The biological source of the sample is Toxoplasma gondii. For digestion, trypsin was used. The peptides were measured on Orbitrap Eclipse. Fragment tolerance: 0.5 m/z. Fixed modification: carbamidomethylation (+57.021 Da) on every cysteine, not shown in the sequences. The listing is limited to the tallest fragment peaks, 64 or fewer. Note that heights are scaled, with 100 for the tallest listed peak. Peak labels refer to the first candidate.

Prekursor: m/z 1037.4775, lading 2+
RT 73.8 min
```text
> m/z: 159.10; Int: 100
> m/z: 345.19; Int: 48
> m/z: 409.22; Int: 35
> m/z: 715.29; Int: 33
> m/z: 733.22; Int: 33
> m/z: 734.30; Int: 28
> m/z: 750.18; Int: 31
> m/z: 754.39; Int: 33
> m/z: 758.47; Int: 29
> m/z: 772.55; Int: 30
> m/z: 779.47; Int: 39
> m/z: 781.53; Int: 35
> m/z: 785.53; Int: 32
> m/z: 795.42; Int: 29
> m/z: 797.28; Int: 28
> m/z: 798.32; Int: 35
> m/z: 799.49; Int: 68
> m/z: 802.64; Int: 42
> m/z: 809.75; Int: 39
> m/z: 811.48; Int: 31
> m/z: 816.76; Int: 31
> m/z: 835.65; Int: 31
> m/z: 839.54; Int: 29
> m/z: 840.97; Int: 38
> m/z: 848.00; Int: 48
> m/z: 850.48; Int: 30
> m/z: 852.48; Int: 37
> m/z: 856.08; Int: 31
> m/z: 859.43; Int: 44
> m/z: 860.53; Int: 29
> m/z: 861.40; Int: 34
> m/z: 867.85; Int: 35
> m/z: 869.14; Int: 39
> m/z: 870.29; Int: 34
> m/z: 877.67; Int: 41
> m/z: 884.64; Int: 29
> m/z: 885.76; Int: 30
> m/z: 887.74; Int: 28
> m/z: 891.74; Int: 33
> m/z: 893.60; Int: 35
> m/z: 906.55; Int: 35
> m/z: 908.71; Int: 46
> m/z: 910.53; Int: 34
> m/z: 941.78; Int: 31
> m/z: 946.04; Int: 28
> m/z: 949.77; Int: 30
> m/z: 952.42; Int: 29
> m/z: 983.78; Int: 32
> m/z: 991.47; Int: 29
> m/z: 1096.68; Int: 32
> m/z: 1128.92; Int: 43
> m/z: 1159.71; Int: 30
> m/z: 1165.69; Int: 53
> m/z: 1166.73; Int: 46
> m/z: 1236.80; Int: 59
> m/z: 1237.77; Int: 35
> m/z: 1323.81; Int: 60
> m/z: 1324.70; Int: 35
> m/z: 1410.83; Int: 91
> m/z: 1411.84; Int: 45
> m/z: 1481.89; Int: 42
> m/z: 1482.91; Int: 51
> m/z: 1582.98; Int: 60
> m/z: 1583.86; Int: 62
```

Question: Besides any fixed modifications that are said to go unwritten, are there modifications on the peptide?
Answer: Nope.

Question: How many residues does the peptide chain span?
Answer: The peptide is 19 residues long.

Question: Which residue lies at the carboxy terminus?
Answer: Arginine, written R.

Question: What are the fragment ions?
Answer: 345.19 = b3; 779.47 = y6; 908.71 = y7; 1165.69 = y10; 1236.80 = y11; 1237.77 = y11+i; 1323.81 = y12; 1324.70 = y12+i; 1410.83 = y13; 1411.84 = y13+i; 1481.89 = y14; 1582.98 = y15; 1583.86 = y15+i

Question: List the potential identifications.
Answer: SAWFTASSAEGAEEQIAYR
Posterior probability: 99%

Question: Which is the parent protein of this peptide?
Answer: Uncharacterized protein (TGME49_311770, S8GCF2), residues 1692 to 1710.

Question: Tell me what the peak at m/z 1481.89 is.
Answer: The peak at m/z 1481.89 belongs to y14, i.e. the last 14 residues (ASSAEGAEEQIAYR), charge 1+.

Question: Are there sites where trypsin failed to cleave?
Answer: There are none.

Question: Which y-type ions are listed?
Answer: y6, y7, y10, y11, y12, y13, y14 and y15.